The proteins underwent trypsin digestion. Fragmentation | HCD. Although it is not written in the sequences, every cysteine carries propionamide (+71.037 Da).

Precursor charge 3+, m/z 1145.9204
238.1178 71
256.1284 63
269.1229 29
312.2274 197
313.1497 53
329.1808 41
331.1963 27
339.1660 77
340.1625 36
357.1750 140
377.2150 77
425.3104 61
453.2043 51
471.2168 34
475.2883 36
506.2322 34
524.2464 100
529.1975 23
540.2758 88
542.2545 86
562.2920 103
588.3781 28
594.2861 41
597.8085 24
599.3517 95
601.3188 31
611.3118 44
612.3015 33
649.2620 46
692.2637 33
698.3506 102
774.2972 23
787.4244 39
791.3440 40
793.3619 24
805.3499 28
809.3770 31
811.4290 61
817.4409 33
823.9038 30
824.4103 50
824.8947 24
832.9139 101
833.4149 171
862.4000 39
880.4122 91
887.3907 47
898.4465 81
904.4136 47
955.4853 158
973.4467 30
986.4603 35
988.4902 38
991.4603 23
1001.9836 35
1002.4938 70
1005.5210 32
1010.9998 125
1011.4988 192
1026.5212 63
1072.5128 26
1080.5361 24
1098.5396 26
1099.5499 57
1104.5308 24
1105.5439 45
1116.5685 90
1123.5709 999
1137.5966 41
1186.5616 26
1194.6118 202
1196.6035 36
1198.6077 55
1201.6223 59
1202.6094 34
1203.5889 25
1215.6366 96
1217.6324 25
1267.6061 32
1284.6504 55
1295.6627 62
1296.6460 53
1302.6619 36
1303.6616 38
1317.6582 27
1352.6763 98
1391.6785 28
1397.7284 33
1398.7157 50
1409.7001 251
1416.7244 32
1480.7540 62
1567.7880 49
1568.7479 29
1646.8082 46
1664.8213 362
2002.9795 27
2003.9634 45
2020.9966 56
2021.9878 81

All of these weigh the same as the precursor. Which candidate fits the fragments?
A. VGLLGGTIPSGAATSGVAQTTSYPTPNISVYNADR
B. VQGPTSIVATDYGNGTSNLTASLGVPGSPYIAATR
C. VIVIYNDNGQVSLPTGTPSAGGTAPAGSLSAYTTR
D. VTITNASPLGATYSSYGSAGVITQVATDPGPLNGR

C - VIVIYNDNGQVSLPTGTPSAGGTAPAGSLSAYTTR. Matched b and y ions by option: 1 for A, 0 for B, 27 for C and 0 for D.

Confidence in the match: confident, 99%
Annotation: 238.12 internal PTG-H2O, 256.13 internal PTG, 312.23 b3, 313.15 internal PSAG, 329.18 internal AGSL, 357.18 internal PTGT, 377.22 y3, 425.31 b4, 471.22 internal PSAGGT, 540.28 y4, 562.29 y11++, 588.38 b5, 594.29 y5-NH3, 597.81 y12++, 611.31 y5, 698.35 y6, 811.43 y7, 817.44 b7, 823.90 y18-H2O++, 824.41 y18-NH3++, 832.91 y18++, 833.41 y18++ iso1, 955.49 y9, 1001.98 y22-H2O++, 1002.49 y22-NH3++, 1011.00 y22++, 1011.50 y22++ iso1, 1026.52 y10, 1099.55 b10-NH3, 1116.57 b10, 1123.57 y11, 1194.61 y12, 1198.61 b11-NH3, 1215.64 b11, 1284.65 b12-H2O, 1295.66 y13, 1302.66 b12, 1303.66 b12 iso1, 1352.68 y14, 1391.68 y15-H2O, 1397.73 b13-H2O, 1398.72 b13-NH3, 1409.70 y15, 1480.75 y16, 1567.79 y17, 1646.81 y18-H2O, 1664.82 y18, 2002.98 y22-H2O, 2003.96 y22-NH3, 2021.00 y22, 2021.99 y22 iso1